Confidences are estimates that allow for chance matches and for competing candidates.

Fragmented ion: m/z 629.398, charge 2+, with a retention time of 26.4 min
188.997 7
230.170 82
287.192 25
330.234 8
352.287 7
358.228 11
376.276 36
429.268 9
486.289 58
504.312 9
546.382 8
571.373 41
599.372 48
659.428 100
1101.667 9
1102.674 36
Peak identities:
- whole tag, 230.170
- b1, 287.192
- a2, 330.234
- b2, 358.228
- y1, 376.276
- b3, 429.268
- b4, 486.289
- y3, 546.382
- a5, 571.373
- b5, 599.372
- y4, 659.428
Assignment: [+229.1629]-GAAGLP[+15.9949]GLK[+229.1629]
Match probability: 0.90
Mods: a TMT 6/10/11-plex tag on the N-terminus, oxidation on P6 and a TMT 6/10/11-plex tag on K9; Molecular formula: C51[13C]8H102N12[15N]2O15; Monoisotopic mass: 1256.7858 Da; Intensity explained: 86%; Bonds covered: 7 of 8; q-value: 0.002; Neutral mass: 1256.781 Da

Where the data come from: Sampled organism(s): Danio rerio. The protein sample was treated with trypsin for digestion. Spectra from Q Exactive.